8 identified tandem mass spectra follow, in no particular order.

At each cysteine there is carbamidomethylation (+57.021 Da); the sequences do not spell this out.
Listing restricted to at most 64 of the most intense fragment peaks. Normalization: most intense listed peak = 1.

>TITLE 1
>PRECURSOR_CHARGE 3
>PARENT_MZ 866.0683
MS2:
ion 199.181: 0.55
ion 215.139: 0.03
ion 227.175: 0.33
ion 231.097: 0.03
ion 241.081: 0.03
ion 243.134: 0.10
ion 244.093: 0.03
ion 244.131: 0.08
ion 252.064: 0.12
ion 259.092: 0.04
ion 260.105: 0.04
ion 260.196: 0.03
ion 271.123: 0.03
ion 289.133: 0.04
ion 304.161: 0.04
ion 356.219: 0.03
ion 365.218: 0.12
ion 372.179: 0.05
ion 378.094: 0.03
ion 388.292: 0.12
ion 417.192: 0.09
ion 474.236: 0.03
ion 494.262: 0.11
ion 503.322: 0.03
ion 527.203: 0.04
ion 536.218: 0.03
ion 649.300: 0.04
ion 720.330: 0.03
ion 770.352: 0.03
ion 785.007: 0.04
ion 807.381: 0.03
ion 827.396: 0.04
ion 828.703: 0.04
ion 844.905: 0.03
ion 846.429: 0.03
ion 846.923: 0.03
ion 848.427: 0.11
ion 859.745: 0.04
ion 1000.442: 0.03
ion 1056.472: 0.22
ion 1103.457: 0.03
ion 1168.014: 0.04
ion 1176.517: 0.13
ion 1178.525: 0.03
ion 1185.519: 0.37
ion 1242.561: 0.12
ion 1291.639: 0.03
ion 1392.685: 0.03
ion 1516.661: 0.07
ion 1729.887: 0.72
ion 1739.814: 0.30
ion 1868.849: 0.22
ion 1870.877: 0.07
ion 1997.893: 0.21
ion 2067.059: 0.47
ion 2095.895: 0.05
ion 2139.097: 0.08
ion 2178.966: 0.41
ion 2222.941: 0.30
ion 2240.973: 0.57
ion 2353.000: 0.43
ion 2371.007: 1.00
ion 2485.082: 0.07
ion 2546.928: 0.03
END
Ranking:
1) LLEENEESNFEREEESEDKIK, probability 99%
Theoretical neutral mass: 2595.1824 Da; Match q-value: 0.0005; Protein match: Tropomyosin (NEMVEDRAFT_v1g184098, A7S0C0); Order not fixed by the main ion series: S8-E14, E15-E17, I20-K21
Peaks accounted for:
- 260.196: y2
- 388.292: y3
- 503.322: y4
- 848.427: y7
- 1739.814: y14
- 1868.849: y15
- 1997.893: y16
- 1056.472: y17²⁺
- 2240.973: y18
- 1185.519: y19²⁺
- 227.175: b2
- 356.219: b3
- 2222.941: y18-H2O
- 2353.000: y19-NH3
- 1176.517: y19-H2O²⁺
- 199.181: a2
- 215.139: LE-CO internal
- 231.097: EE-CO internal
- 241.081: EE-H2O internal
- 243.134: LE internal
- 244.093: EN internal
- 244.131: DK internal
- 259.092: EE internal
- 372.179: LEE internal

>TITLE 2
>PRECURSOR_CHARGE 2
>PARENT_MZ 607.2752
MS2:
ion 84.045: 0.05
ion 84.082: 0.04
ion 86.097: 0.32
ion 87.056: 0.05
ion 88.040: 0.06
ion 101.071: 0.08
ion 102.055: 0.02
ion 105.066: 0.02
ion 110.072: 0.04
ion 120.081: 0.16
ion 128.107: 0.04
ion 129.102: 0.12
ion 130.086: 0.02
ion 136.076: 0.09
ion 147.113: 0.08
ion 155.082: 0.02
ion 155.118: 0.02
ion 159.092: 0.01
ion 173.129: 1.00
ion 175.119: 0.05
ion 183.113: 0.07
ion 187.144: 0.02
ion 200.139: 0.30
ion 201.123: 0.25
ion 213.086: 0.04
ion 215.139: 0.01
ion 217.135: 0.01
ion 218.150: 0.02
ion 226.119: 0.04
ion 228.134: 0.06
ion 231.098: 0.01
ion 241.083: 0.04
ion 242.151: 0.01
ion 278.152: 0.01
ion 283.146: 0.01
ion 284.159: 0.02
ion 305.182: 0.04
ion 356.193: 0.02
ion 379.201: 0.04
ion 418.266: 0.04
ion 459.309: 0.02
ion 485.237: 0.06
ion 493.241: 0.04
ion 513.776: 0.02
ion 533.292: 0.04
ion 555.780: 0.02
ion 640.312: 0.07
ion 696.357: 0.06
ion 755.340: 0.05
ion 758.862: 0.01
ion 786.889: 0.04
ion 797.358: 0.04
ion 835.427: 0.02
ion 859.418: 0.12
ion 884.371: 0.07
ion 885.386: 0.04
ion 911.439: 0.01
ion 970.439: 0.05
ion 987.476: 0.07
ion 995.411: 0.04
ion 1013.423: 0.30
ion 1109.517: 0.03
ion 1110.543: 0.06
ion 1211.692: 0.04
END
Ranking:
1) SIEEDFNTMK, probability 99%
Theoretical neutral mass: 1212.5333 Da; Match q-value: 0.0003; Order not fixed by the main ion series: S1-I2
Peaks accounted for:
- 147.113: y1
- 278.152: y2
- 379.201: y3
- 493.241: y4
- 640.312: y5
- 755.340: y6
- 1013.423: y8
- 201.123: b2
- 129.102: y1-H2O
- 130.086: y1-NH3
- 995.411: y8-H2O
- 183.113: b2-H2O
- 173.129: a2
- 84.045: E-H2O immonium
- 84.082: K-NH3 immonium
- 86.097: L/I immonium
- 87.056: N immonium
- 88.040: D immonium
- 102.055: E immonium
- 120.081: F immonium

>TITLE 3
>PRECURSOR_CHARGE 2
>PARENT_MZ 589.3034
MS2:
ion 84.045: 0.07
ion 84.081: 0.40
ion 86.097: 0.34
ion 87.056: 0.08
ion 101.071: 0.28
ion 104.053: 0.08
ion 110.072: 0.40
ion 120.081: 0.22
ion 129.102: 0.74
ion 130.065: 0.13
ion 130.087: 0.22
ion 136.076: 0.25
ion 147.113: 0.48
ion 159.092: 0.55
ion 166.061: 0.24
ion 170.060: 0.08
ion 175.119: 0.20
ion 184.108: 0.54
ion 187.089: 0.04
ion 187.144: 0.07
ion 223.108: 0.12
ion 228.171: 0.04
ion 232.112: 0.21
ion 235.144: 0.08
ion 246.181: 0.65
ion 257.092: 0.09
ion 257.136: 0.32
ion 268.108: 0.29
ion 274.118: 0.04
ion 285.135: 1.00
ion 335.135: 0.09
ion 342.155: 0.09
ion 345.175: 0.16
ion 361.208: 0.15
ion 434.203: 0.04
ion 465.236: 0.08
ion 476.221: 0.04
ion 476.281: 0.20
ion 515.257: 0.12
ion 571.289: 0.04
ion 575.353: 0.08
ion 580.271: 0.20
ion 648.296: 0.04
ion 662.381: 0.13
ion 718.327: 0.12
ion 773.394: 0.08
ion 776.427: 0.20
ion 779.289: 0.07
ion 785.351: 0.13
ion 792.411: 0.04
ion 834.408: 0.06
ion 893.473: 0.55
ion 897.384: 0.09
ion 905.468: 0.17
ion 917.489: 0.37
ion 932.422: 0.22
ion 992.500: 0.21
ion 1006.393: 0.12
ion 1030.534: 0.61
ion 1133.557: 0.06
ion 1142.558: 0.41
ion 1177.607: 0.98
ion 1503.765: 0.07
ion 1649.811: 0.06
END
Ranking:
1) FHGYNVVDVK, probability 99%
Theoretical neutral mass: 1176.5928 Da; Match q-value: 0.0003; Protein match: RRM domain-containing protein (NEMVEDRAFT_v1g246169, A7SMA3); Order not fixed by the main ion series: Y4-V6
Peaks accounted for:
- 147.113: y1
- 246.181: y2
- 361.208: y3
- 893.473: y8
- 1030.534: y9
- 285.135: b2
- 342.155: b3
- 718.327: b6
- 932.422: b8
- 129.102: y1-H2O
- 130.087: y1-NH3
- 228.171: y2-H2O
- 257.136: a2
- 1177.607: precursor
- 335.135: GYN internal
- 434.203: GYNV internal
- 84.081: K-NH3 immonium
- 87.056: N immonium
- 110.072: H immonium
- 120.081: F immonium
- 136.076: Y immonium

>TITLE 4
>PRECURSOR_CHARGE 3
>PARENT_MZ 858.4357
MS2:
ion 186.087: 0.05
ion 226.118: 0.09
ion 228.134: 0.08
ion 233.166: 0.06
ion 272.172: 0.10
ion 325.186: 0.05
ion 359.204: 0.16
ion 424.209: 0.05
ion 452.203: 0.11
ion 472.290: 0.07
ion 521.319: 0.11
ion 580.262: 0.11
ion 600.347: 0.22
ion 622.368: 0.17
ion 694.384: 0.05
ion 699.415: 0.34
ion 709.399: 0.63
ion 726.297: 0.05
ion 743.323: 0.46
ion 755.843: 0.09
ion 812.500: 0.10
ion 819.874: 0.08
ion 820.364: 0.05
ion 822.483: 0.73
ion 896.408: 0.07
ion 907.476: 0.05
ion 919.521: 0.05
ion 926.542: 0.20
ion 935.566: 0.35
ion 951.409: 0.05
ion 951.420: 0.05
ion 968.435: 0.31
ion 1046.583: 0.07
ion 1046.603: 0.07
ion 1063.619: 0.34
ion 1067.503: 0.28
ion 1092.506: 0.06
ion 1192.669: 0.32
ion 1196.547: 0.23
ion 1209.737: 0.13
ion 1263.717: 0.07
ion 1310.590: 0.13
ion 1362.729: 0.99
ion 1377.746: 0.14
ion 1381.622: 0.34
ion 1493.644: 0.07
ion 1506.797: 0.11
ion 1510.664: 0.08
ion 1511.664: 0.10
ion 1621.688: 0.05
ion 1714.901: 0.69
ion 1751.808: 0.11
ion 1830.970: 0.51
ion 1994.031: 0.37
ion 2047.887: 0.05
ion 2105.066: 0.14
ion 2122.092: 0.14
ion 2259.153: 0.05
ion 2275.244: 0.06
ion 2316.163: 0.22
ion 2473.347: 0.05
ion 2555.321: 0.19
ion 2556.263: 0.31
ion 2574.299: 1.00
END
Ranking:
1) WAGHQYPQVENAEQLLSTAFRK, probability 99%
Theoretical neutral mass: 2572.2823 Da; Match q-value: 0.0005; Protein match: EF-hand domain-containing protein (NEMVEDRAFT_v1g247152, A7SSK5); Order not fixed by the main ion series: W1-A2, P7-Q8, A19-K22
Peaks accounted for:
- 521.319: y4
- 622.368: y5
- 709.399: y6
- 822.483: y7
- 935.566: y8
- 1063.619: y9
- 1192.669: y10
- 1377.746: y12
- 1506.797: y13
- 1830.970: y16
- 1994.031: y17
- 2122.092: y18
- 2259.153: y19
- 2316.163: y20
- 452.203: b4
- 580.262: b5
- 743.323: b6
- 968.435: b8
- 1067.503: b9
- 1196.547: b10
- 1310.590: b11
- 1381.622: b12
- 1510.664: b13
- 755.843: b13²⁺
- 819.874: b14²⁺
- 1751.808: b15
- 1046.603: y9-NH3
- 907.476: y16-NH3²⁺
- 2105.066: y18-NH3
- 726.297: b6-NH3
- 951.409: b8-NH3
- 1493.644: b13-NH3
- 1621.688: b14-NH3
- 424.209: a4
- 186.087: NA internal
- 226.118: PQ internal
- 228.134: QV internal
- 325.186: PQV internal
- 1511.664: b13 13C

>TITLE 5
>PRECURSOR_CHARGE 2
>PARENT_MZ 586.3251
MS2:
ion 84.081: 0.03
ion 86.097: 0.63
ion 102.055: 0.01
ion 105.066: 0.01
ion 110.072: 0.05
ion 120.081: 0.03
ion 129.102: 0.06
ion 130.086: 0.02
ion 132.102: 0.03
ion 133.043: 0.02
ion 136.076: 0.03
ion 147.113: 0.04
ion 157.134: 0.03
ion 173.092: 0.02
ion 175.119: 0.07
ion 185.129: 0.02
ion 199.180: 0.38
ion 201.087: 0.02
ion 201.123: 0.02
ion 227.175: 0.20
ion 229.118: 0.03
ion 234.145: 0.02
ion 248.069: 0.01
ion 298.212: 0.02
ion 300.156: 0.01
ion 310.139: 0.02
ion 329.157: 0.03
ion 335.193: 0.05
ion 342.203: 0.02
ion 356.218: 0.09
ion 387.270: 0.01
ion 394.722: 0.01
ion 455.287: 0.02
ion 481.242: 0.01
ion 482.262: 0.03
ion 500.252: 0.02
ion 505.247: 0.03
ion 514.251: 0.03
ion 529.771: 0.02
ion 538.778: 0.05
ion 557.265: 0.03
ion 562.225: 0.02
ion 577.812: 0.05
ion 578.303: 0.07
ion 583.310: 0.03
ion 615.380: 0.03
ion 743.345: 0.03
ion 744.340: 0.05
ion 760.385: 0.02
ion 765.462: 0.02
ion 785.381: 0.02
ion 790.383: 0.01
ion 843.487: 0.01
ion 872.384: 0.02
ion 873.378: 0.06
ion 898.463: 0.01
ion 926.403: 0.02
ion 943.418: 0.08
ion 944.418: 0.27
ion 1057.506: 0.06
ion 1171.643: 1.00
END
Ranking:
1) RGDLDVELVR, probability 98%
Theoretical neutral mass: 1170.6357 Da; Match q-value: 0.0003; Protein match: Uncharacterized protein (NEMVEDRAFT_v1g243450, A7S7W7); Order not fixed by the main ion series: R1-D3, L4-D5, V6-E7
Peaks accounted for:
- 175.119: y1
- 387.270: y3
- 615.380: y5
- 843.487: y7
- 329.157: b3
- 557.265: b5
- 785.381: b7
- 898.463: b8
- 577.812: precursor-NH3²⁺
- 1171.643: precursor
- 342.203: VEL internal
- 86.097: L/I immonium
- 102.055: E immonium

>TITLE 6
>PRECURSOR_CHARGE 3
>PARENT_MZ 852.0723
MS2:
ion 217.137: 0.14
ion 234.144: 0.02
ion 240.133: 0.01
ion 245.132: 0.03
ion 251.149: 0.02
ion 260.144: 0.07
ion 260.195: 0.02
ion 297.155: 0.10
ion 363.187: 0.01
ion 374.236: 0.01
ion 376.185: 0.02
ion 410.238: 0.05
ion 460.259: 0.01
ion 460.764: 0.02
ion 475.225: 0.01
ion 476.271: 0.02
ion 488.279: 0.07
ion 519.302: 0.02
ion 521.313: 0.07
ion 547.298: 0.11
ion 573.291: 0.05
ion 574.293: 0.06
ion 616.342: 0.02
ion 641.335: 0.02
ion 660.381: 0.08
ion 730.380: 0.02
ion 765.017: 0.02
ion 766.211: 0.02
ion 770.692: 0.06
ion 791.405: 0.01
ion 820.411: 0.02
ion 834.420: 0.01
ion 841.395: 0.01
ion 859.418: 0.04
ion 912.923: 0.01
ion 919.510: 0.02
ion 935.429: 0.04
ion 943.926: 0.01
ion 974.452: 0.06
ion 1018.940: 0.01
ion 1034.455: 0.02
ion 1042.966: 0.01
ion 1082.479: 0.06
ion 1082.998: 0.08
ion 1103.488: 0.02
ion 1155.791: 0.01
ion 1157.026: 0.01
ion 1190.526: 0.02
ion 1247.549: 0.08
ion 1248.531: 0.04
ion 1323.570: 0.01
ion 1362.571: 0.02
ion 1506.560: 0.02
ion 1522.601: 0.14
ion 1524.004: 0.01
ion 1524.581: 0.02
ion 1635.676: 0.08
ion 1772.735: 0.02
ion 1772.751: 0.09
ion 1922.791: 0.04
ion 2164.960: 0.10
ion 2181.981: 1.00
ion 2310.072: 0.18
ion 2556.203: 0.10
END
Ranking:
1) LMKPAQIHICDGSEDENQNNIK, probability 99%
Theoretical neutral mass: 2553.1952 Da; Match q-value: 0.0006; Protein match: phosphoenolpyruvate carboxykinase (GTP) (NEMVEDRAFT_v1g166171, A7S417); Order not fixed by the main ion series: L1-M2, A5-I7, I21-K22
Peaks accounted for:
- 260.195: y2
- 374.236: y3
- 488.279: y4
- 616.342: y5
- 730.380: y6
- 859.418: y7
- 974.452: y8
- 1103.488: y9
- 1190.526: y10
- 1247.549: y11
- 1362.571: y12
- 1522.601: y13
- 1635.676: y14
- 1772.751: y15
- 1042.966: y18²⁺
- 2181.981: y19
- 2310.072: y20
- 770.692: y20³⁺
- 245.132: b2
- 919.510: b8
- 460.259: b8²⁺
- 912.923: b16²⁺
- 1034.455: y18-NH3²⁺
- 2164.960: y19-NH3
- 1082.998: y19-NH3²⁺
- 1082.479: b19-NH3²⁺
- 217.137: a2
- 251.149: IH internal
- 260.144: MK internal
- 297.155: PAQ internal
- 410.238: PAQI internal
- 547.298: PAQIH internal
- 660.381: PAQIHI internal

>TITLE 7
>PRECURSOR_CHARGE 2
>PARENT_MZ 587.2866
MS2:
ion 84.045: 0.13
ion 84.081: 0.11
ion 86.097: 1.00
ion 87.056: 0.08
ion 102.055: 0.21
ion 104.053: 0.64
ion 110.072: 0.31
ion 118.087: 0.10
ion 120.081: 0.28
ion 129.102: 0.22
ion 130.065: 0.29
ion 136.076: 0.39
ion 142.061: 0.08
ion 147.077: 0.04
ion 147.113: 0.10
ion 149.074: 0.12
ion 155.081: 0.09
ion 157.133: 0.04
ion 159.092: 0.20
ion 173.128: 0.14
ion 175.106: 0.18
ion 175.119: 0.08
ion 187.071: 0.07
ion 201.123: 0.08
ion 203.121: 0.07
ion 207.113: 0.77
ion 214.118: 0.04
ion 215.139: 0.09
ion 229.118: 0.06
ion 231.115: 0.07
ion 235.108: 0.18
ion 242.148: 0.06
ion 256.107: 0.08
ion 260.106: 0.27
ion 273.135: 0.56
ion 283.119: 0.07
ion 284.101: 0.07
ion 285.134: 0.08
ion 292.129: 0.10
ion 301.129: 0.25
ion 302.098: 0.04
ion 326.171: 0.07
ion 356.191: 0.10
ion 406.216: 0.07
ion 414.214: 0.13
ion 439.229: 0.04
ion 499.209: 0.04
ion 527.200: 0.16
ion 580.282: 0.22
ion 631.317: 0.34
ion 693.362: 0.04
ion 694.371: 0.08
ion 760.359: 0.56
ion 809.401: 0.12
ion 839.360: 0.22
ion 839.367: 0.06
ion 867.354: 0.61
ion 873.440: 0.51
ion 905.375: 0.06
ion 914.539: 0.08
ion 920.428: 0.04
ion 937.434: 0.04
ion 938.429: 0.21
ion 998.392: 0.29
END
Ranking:
1) NWIEGEVNGR, probability 90%
Theoretical neutral mass: 1172.5574 Da; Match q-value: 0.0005; Protein match: SH3 domain-containing protein (NEMVEDRAFT_v1g141698, A7T1F0); Order not fixed by the main ion series: N1-W2, G5-G9
Peaks accounted for:
- 175.119: y1
- 631.317: y6
- 760.359: y7
- 873.440: y8
- 301.129: b2
- 414.214: b3
- 283.119: b2-H2O
- 284.101: b2-NH3
- 87.056: a1
- 273.135: a2
- 84.045: E-H2O immonium
- 86.097: L/I immonium
- 102.055: E immonium
- 159.092: W immonium

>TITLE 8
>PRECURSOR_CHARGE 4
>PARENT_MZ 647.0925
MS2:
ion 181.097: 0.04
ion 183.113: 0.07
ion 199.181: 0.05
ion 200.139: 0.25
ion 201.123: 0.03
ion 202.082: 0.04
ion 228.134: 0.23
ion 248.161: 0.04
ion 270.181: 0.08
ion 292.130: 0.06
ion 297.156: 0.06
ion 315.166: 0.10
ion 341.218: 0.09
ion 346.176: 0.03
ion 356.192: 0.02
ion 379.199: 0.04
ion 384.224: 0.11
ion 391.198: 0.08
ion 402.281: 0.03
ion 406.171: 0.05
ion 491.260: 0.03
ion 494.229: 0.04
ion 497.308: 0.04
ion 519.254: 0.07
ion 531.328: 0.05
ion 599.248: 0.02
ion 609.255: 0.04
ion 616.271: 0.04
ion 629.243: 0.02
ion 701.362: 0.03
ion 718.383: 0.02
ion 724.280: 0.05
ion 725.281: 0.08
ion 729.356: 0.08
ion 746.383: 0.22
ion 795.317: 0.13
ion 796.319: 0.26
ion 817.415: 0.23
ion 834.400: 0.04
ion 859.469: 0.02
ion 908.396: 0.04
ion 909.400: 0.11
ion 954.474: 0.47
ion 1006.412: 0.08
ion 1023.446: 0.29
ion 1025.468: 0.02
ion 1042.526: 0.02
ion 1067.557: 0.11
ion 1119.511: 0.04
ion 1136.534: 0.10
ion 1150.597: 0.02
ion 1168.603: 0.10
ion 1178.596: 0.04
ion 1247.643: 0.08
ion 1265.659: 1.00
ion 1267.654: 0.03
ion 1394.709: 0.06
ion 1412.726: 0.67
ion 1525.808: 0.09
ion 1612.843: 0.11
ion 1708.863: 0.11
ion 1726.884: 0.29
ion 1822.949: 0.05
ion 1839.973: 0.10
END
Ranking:
1) NLYQNIINSIFPTIHGNDEVKR, probability 99%
Theoretical neutral mass: 2584.3398 Da; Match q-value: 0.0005; Protein match: DNA replication licensing factor MCM6 (NEMVEDRAFT_v1g192492, A7SQR1); Order not fixed by the main ion series: N1-L2, N5-I6, G16-D18, V20-R22
Peaks accounted for:
- 402.281: y3
- 531.328: y4
- 817.415: y7
- 954.474: y8
- 1067.557: y9
- 1168.603: y10
- 1265.659: y11
- 1412.726: y12
- 1525.808: y13
- 1612.843: y14
- 1726.884: y15
- 1839.973: y16
- 228.134: b2
- 391.198: b3
- 519.254: b4
- 746.383: b6
- 859.469: b7
- 315.166: y5-NH3²⁺
- 1150.597: y10-H2O
- 1247.643: y11-H2O
- 1394.709: y12-H2O
- 1708.863: y15-H2O
- 1822.949: y16-NH3
- 616.271: b5-NH3
- 729.356: b6-NH3
- 1042.526: b9-H2O
- 200.139: a2
- 491.260: a4
- 718.383: a6
- 183.113: SI-H2O internal
- 201.123: SI internal
- 202.082: NS internal
- 292.130: YQ internal
- 341.218: NII internal
- 346.176: FPT internal
- 356.192: QNI internal
- 406.171: YQN internal

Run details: The origin of the sample is Nematostella vectensis. Enzymatic digestion was performed using trypsin. These spectra were measured on Q Exactive. Multiply charged fragments may be listed at their singly charged m/z, since the data were charge-deconvoluted.